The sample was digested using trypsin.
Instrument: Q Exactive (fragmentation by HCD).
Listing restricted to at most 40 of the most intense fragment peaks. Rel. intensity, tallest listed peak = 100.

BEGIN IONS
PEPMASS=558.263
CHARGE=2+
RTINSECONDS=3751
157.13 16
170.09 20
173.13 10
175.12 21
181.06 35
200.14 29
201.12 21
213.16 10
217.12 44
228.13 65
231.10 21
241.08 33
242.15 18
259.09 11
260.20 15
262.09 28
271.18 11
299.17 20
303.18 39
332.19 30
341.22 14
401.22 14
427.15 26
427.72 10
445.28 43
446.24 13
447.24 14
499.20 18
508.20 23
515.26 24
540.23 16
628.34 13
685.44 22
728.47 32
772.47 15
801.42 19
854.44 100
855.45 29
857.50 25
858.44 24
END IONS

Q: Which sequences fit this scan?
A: NM[+15.9949]PELPDQR
Est. probability: 0.99

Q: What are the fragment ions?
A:
  854.44 y7+
  303.18 y2+
  262.09 b2+
  515.26 y4+
  175.12 y1+
  628.34 y5+
  427.72 y7++

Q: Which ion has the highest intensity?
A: At m/z 854.44 the ion is y7+, which denotes the last 7 residues (PELPDQR), charge 1+.

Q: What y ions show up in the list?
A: y1, y2, y4, y5 and y7.

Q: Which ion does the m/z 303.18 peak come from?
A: Ion: y2+. m/z: 303.18. Corresponds to the last 2 residues (QR), charge 1+.